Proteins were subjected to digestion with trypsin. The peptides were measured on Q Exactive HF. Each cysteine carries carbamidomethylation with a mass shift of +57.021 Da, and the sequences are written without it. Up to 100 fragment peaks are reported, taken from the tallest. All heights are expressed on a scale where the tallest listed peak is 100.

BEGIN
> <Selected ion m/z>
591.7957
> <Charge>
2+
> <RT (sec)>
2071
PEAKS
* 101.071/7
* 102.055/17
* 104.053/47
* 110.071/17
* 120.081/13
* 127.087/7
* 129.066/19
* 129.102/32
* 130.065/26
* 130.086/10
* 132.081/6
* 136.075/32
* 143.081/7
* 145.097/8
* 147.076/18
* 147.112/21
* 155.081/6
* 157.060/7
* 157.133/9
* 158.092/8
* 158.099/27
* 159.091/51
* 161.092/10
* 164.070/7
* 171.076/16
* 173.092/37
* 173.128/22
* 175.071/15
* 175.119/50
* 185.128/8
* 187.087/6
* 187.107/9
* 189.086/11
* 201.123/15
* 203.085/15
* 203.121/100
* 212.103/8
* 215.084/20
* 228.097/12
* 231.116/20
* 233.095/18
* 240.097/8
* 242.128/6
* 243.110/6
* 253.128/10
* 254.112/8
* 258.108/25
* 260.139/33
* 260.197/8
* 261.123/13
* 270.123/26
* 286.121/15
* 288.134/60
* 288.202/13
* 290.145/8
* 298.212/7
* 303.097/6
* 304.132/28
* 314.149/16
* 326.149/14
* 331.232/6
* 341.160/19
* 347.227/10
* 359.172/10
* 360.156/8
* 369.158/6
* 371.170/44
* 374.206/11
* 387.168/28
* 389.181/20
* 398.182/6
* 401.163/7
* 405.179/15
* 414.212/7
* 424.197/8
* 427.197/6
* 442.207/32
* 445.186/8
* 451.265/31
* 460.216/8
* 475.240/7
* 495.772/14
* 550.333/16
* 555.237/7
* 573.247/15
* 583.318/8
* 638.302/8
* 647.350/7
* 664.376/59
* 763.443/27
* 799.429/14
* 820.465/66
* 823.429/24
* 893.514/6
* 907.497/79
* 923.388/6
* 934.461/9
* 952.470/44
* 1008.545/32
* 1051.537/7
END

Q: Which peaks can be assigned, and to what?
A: 147.11 [y1 +K], 260.20 [y2 +L], 347.23 [y3 +S], 823.43 [y7], 952.47 [y8 +E], 1051.54 [y9 +V], 231.12 [b2 +MV], 360.16 [b3 +E], 923.39 [b8], 129.10 [y1-H2O], 130.09 [y1-NH3], 934.46 [y8-H2O], 203.12 [a2], 101.07 [immonium Q], 102.06 [immonium E], 104.05 [immonium M], 120.08 [immonium F]

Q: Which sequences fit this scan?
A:
* MVESFNQSLK (prob. 0.99)

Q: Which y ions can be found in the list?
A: y1, y2, y3, y7, y8 and y9.

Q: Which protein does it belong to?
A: Biogenesis of lysosome-related organelles complex 1 subunit 1 (LOC116298357, A0A6P8I271, Actinia tenebrosa), residues 80 to 89.